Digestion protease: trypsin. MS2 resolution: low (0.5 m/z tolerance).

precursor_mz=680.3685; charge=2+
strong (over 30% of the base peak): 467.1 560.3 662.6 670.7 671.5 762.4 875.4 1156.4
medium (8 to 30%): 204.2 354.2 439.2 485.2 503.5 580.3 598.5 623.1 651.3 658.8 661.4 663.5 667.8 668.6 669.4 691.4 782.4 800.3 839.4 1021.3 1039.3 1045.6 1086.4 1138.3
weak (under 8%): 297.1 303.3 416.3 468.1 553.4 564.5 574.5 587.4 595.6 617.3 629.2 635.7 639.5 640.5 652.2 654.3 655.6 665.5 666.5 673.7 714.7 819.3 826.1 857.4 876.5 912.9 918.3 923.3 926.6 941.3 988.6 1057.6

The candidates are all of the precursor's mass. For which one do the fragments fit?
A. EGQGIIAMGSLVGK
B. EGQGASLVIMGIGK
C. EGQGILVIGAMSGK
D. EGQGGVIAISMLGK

Answer: A (EGQGIIAMGSLVGK).

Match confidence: 99%
Peaks accounted for: 204.2 [y2]; 297.1 [b3-H2O]; 303.3 [y3]; 354.2 [b4-H2O]; 416.3 [y4]; 467.1 [b5-H2O]; 485.2 [b5]; 503.5 [y5]; 560.3 [y6]; 580.3 [b6-H2O]; 587.4 [y12^2+]; 598.5 [b6]; 651.3 [b7-H2O]; 652.2 [b7-H2O isotope]; 669.4 [b7]; 671.5 [precursor-H2O^2+]; 691.4 [y7]; 762.4 [y8]; 782.4 [b8-H2O]; 800.3 [b8]; 839.4 [b9-H2O]; 857.4 [b9]; 875.4 [y9]; 876.5 [y9 isotope]; 988.6 [y10]; 1045.6 [y11]; 1057.6 [b11]